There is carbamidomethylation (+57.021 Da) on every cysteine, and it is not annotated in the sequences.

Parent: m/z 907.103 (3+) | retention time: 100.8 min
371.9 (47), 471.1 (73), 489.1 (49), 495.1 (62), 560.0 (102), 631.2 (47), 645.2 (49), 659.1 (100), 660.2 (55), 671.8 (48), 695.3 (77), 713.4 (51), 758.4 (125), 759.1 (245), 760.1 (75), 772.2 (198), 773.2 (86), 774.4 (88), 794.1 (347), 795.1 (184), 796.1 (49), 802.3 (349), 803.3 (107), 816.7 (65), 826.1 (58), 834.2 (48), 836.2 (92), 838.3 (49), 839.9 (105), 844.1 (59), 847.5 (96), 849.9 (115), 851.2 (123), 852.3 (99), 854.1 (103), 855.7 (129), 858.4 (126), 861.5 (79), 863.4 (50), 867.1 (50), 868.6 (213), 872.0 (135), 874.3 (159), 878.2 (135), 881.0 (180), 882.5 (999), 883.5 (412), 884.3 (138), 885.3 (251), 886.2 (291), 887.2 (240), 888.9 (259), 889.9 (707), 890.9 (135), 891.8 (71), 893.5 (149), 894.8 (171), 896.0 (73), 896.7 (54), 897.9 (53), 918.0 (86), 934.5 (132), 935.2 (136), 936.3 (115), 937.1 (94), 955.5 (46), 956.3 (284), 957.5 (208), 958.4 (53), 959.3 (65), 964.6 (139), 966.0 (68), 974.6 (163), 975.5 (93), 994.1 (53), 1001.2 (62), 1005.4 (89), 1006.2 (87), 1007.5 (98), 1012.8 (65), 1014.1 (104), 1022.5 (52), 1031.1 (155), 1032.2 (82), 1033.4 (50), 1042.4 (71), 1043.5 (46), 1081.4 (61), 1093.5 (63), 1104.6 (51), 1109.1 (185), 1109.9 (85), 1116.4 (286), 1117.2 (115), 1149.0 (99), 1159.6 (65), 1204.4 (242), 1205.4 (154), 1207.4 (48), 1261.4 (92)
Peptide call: [Acetyl]-MESIGVLLACPMNPYLEDQLNNR (confidence 99%)
Calculated mass: 2718.2815 Da; Intensity explained: 31%; Backbone bonds with an ion: 9 of 22; Measured neutral mass: 2718.287 Da; Order taken from the database: M1-I4, P11-N13, P14-E17, D18-R23
Identified fragments: 371.9 -> b3-H2O+, 560.0 -> b5+, 659.1 -> b6+, 660.2 -> b6+ 13C, 759.1 -> y6+, 760.1 -> y6+ 13C, 772.2 -> b7+, 773.2 -> b7+ 13C, 802.3 -> y13++, 882.5 -> y14++, 885.3 -> b8+, 918.0 -> y15++, 956.3 -> b9+, 957.5 -> b9+ 13C, 974.6 -> y16++, 1031.1 -> y17++, 1109.1 -> y19++, 1116.4 -> b10+, 1117.2 -> b10+ 13C, 1261.4 -> y10+

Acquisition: The proteins were cleaved with trypsin. The method of fragmentation was CID. Expect fragment mass errors of up to 0.5 m/z.